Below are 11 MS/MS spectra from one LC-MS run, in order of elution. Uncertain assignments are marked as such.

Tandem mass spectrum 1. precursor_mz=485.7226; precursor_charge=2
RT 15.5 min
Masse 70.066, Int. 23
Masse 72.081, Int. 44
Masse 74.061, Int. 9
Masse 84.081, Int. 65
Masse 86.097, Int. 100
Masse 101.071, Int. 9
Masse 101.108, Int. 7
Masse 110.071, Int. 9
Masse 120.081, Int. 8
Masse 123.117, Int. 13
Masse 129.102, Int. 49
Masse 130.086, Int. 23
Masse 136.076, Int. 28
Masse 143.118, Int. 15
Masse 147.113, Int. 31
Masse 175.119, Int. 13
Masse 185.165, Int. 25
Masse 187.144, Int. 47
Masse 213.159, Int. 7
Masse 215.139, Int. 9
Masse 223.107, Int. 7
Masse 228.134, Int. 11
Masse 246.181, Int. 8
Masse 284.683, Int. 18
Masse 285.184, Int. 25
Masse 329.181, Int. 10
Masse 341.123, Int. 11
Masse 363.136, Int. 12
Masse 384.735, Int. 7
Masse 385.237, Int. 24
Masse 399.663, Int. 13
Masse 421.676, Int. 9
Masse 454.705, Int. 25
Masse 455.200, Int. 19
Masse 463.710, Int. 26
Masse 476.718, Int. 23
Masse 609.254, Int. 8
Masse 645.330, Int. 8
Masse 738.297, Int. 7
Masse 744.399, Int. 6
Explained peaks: 147.113 (y1+), 246.181 (y2+), 215.139 (b2+), 129.102 (y1-H2O+), 130.086 (y1-NH3+), 609.254 (y5-H2O+), 738.297 (y6-H2O+), 74.061 (a1+), 187.144 (a2+), 476.718 (parent-H2O++), 72.081 (V immonium), 84.081 (K-NH3 immonium), 86.097 (L/I immonium), 101.108 (K immonium)
Top candidate: TIEDIDVK with a calcium ion in place of two protons (+37.947 Da); the site is not settled 40%; alternatively other 60%

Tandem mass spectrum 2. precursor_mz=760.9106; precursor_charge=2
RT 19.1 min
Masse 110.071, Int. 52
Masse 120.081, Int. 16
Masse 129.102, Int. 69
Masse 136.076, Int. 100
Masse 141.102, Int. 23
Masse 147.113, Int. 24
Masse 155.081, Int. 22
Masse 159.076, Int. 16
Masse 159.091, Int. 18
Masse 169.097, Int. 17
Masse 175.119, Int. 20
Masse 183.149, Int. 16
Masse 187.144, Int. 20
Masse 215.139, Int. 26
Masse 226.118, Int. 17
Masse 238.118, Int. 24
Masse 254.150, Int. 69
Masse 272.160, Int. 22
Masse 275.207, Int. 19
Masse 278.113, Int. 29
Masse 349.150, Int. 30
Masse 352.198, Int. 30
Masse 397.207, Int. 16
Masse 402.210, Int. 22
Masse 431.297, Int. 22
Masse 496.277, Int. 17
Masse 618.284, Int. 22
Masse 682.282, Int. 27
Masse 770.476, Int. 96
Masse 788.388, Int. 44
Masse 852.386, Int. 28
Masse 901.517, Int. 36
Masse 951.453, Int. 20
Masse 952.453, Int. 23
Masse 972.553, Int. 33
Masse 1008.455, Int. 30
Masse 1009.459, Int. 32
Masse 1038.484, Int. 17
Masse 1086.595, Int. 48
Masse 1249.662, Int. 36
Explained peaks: 147.113 (y1+), 275.207 (y2+), 431.297 (y4+), 770.476 (y7+), 901.517 (y8+), 972.553 (y9+), 1086.595 (y10+), 1249.662 (y11+), 159.076 (b2+), 272.160 (b3+), 129.102 (y1-H2O+), 254.150 (b3-H2O+), 278.113 (internal YN), 349.150 (internal YNA), 397.207 (internal PVE[+14.0157]G), 496.277 (internal PVE[+14.0157]GV), 136.076 (Y immonium)
Top candidate: ASIYNAMPVE[+14.0157]GVKK 85%; alternatively other 15%
PTMs: methylation on E10; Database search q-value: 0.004

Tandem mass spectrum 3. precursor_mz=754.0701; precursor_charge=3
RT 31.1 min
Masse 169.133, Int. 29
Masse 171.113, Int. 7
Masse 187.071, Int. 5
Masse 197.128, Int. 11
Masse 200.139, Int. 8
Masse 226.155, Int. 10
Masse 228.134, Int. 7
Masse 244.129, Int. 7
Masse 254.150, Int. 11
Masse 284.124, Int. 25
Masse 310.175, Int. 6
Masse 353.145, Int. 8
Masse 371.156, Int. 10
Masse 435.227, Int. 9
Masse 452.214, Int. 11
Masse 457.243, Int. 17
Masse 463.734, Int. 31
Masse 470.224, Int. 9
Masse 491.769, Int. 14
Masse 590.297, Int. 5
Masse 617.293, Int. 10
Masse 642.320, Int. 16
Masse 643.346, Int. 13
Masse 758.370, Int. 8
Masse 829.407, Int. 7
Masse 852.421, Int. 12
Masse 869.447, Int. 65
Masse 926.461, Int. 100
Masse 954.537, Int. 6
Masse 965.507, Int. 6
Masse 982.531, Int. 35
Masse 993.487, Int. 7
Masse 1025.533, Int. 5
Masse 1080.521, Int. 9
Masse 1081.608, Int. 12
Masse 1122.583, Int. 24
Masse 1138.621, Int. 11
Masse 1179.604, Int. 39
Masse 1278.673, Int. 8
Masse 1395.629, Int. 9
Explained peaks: none
Top candidate: no peptide assigned

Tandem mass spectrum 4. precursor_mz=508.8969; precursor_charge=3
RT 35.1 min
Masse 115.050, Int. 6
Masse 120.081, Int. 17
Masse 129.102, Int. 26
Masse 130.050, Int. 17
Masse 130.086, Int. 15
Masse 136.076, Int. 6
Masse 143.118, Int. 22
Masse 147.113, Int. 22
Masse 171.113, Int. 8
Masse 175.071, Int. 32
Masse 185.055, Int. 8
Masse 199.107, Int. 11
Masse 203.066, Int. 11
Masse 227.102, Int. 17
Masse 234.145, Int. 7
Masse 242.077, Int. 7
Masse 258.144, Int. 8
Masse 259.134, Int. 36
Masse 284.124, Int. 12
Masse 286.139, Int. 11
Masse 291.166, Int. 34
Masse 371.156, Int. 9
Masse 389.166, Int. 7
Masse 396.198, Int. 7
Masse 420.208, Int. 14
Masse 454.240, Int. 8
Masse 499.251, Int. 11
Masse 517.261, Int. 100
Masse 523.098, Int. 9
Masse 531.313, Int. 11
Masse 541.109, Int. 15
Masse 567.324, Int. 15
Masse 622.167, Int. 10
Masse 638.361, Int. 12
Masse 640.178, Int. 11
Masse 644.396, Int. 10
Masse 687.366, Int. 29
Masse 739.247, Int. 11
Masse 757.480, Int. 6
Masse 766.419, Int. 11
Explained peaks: 147.113 (y1+), 234.145 (y2+), 291.166 (y3+), 420.208 (y4+), 517.261 (y5+), 259.134 (y5++), 687.366 (y7+), 203.066 (b2+), 541.109 (b5+), 640.178 (b6+), 739.247 (b7+), 129.102 (y1-H2O+), 130.086 (y1-NH3+), 499.251 (y5-H2O+), 185.055 (b2-H2O+), 242.077 (b3-H2O+), 523.098 (b5-H2O+), 622.167 (b6-H2O+), 175.071 (a2+), 143.118 (internal GI-CO), 171.113 (internal GI), 199.107 (internal PE-CO), 227.102 (internal PE), 258.144 (internal SGI), 284.124 (internal PEG), 371.156 (internal PEGS)
Top candidate: DSGIDVVVGLPEGSK, carrying an iron(III) ion in place of three protons (+52.911 Da) at an undetermined site 90%

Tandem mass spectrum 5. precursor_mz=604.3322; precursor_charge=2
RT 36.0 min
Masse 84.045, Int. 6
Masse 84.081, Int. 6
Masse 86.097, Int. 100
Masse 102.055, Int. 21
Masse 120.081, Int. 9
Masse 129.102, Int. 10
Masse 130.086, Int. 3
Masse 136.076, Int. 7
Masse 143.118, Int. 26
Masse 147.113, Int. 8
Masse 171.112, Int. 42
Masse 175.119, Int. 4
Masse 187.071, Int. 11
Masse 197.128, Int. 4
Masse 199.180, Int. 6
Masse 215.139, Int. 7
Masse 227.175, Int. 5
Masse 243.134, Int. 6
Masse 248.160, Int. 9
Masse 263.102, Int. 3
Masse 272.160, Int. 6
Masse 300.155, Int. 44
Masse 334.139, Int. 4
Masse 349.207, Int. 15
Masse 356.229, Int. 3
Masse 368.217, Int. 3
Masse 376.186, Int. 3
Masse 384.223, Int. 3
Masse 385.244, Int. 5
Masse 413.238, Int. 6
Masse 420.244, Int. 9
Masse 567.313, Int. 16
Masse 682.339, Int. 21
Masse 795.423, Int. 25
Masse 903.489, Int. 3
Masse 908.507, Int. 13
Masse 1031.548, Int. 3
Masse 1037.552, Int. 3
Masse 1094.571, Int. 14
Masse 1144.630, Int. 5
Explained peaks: none
Top candidate: unidentified

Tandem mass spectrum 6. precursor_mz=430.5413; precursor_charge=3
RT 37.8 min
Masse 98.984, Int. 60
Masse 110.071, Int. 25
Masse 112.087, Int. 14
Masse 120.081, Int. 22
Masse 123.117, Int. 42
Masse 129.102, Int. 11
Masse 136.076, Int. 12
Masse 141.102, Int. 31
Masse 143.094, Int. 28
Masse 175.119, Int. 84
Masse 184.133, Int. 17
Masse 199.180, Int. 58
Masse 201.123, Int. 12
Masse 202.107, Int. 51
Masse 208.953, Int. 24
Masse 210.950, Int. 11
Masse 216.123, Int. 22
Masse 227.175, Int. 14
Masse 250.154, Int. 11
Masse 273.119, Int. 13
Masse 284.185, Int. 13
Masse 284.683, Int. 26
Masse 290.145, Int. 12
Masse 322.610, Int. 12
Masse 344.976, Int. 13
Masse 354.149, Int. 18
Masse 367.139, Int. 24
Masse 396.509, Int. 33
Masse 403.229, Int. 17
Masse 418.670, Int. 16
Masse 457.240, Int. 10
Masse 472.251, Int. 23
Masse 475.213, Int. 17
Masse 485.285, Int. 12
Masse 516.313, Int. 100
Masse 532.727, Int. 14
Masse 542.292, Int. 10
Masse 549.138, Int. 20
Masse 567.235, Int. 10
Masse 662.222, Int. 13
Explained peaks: 175.119 (y1+), 290.145 (y2+), 403.229 (y3+), 516.313 (y4+), 227.175 (b2+), 273.119 (y2-NH3+), 199.180 (a2+), 110.071 (H immonium), 112.087 (R-NH3 immonium)
Top candidate: ILDIEHLLDR plus an iron(III) ion in place of three protons (+52.911 Da), site not determined 90%

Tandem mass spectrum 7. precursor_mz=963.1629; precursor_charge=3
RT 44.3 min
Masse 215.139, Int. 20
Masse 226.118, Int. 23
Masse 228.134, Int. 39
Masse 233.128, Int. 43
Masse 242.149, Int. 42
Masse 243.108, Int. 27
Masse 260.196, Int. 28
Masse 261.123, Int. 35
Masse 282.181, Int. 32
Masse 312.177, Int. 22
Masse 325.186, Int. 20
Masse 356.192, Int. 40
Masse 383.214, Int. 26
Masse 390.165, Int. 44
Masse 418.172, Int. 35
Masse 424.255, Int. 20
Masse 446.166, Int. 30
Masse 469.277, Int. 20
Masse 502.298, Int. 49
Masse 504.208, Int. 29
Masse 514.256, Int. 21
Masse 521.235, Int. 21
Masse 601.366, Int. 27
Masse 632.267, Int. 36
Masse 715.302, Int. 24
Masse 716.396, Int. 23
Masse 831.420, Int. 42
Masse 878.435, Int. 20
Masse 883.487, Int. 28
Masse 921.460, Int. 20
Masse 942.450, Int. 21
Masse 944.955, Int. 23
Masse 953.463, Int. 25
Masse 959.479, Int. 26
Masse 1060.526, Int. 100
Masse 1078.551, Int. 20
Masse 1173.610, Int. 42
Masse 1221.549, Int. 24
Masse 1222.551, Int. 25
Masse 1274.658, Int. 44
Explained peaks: none
Top candidate: unassigned

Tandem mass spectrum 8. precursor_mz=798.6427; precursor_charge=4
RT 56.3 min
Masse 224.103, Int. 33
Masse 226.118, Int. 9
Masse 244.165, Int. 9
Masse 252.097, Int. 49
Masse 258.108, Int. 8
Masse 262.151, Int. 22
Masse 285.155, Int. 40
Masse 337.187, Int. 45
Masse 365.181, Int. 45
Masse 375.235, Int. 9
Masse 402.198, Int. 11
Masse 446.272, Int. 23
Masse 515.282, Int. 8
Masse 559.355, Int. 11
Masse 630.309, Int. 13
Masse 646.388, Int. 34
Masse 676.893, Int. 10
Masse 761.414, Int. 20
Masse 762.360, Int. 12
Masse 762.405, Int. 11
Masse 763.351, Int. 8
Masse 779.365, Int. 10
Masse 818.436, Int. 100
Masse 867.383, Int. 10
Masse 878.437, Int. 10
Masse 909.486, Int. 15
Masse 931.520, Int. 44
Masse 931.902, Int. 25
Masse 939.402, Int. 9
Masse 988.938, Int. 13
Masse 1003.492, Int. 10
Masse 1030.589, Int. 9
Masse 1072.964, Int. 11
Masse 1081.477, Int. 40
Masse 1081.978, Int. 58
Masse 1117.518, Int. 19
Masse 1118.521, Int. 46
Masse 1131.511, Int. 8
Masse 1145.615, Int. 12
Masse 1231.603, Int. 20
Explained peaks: 262.151 (y2+), 375.235 (y3+), 446.272 (y4+), 559.355 (y5+), 646.388 (y6+), 761.414 (y7+), 818.436 (y8+), 931.520 (y9+), 1030.589 (y10+), 1145.615 (y11+), 285.155 (b3+), 867.383 (b15++), 931.902 (b16++), 1081.477 (b19++), 1072.964 (b19-NH3++), 258.108 (internal QE), 1081.978 (b19++ isotope)
Top candidate: NAVIVAHNYQNDEVQEIADVIGDSLALSR, carrying a potassium ion in place of a proton (+37.956 Da) at an undetermined site 40%; alternatively other 60%

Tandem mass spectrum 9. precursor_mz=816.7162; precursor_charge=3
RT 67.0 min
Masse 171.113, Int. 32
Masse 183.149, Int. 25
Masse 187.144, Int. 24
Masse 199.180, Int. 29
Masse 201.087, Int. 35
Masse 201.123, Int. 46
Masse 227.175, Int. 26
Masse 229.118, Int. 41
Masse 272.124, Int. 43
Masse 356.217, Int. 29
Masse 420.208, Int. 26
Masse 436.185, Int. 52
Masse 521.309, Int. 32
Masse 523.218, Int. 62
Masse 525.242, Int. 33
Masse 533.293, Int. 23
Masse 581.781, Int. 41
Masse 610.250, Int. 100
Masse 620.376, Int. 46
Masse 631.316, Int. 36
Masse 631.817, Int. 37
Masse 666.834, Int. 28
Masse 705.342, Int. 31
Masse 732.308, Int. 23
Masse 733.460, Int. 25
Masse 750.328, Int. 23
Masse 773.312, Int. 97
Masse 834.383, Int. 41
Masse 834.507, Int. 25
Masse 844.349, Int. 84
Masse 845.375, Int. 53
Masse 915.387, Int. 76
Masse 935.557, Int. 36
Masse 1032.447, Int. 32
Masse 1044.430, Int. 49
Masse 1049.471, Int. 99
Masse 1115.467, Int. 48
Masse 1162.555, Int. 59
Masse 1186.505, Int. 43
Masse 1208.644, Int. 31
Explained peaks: 436.185 (y3+), 523.218 (y4+), 610.250 (y5+), 773.312 (y6+), 844.349 (y7+), 915.387 (y8+), 1044.430 (y9+), 1115.467 (y10+), 1186.505 (y11+), 845.375 (b8+), 1049.471 (b10+), 1162.555 (b11+), 1032.447 (b10-NH3+), 171.113 (internal GL), 201.087 (internal AE), 272.124 (internal AAE)
Top candidate: N[+0.9840]GANM[+15.9949]LNIFGLVAAEAAYSSC[+57.0215]EK at M+1 70%; alternatively NGANM[+15.9949]LN[+0.9840]IFGLVAAEAAYSSC[+57.0215]EK at M+1 10%; alternatively NGAN[+0.9840]M[+15.9949]LNIFGLVAAEAAYSSC[+57.0215]EK at M+1 10%

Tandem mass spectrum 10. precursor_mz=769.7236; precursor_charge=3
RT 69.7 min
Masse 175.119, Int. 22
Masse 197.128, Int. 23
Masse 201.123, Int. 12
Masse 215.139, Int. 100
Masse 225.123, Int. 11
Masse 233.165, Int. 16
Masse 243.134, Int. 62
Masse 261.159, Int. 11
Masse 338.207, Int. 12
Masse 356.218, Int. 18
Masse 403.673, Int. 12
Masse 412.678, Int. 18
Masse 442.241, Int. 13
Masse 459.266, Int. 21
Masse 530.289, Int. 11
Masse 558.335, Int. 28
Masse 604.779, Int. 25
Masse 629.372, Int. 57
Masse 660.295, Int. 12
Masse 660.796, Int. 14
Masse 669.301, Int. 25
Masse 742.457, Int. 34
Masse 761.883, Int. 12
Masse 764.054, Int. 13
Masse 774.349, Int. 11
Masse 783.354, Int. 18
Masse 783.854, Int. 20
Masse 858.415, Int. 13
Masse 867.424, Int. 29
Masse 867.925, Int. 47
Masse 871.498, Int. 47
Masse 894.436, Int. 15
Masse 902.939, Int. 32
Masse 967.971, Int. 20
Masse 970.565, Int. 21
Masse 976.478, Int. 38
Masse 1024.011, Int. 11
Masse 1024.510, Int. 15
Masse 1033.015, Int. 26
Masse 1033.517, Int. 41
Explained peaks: 175.119 (y1+), 459.266 (y4+), 558.335 (y5+), 629.372 (y6+), 742.457 (y7+), 871.498 (y8+), 970.565 (y9+), 867.424 (y16++), 902.939 (y17++), 976.478 (y18++), 1033.015 (y19++), 243.134 (b2+), 356.218 (b3+), 442.241 (y4-NH3+), 858.415 (y16-H2O++), 1024.011 (y19-H2O++), 1024.510 (y19-NH3++), 225.123 (b2-H2O+), 338.207 (b3-H2O+), 215.139 (a2+), 764.054 (parent-NH3+++), 233.165 (internal LF-CO), 261.159 (internal LF), 867.925 (y16++ isotope), 1033.517 (y19++ isotope)
Top candidate: EILFAPDVVGEEVELAVNGLR with a calcium ion in place of two protons (+37.947 Da) (unlocalised) 90%

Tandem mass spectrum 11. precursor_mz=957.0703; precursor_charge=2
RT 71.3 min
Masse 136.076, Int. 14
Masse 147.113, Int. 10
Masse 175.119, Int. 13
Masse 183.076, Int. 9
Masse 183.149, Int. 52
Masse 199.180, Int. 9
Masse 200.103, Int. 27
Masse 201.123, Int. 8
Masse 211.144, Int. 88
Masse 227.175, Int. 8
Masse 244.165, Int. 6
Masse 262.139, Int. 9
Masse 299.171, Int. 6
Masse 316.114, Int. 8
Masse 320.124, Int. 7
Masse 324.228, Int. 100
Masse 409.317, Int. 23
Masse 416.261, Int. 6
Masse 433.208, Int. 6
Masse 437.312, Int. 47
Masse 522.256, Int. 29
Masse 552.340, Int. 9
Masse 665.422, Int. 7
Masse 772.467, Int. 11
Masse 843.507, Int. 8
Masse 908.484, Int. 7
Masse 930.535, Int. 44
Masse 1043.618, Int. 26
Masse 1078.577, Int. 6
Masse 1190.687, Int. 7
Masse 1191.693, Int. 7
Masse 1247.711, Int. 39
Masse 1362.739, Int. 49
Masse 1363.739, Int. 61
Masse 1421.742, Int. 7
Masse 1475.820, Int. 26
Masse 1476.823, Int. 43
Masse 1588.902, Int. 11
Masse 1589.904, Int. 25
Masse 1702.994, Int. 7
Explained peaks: 175.119 (y1+), 416.261 (y4+), 772.467 (y8+), 843.507 (y9+), 930.535 (y10+), 1043.618 (y11+), 1190.687 (y12+), 1247.711 (y13+), 1362.739 (y14+), 1475.820 (y15+), 1588.902 (y16+), 211.144 (b2+), 324.228 (b3+), 437.312 (b4+), 665.422 (b6+), 183.149 (a2+), 409.317 (a4+), 199.180 (internal IL-CO), 201.123 (internal IS), 227.175 (internal IL), 320.124 (internal DGF), 433.208 (internal IDGF), 552.340 (internal PILID), 1191.693 (y12+ isotope), 1363.739 (y14+ isotope), 1476.823 (y15+ isotope), 1589.904 (y16+ isotope)
Top candidate: IPILIDGFISATAALAAVR at M+1 99%
PTMs: none; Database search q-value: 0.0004

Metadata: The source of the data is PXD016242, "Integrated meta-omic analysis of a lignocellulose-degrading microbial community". A cellulose-degrading, methane-producing microbial consortium (SEM1b) enriched from a biogas reactor was grown on spruce cellulose and sampled over its life cycle at eight time points in triplicate flasks. Metaproteomics, with metatranscriptomics and metabolomics, was used to estimate absolute protein and RNA levels and protein-to-RNA ratios per population over time. Experimental condition: organism: SEM1b microbial consortium (Ruminiclostridium thermocellum, Coprothermobacter proteolyticus, Methanothermobacter thermautotrophicus and others); material: cells from culture; medium: spruce cellulose medium; time: 13 h. Proteolysis was carried out with trypsin. Which instrument and fragmentation? Q Exactive and HCD.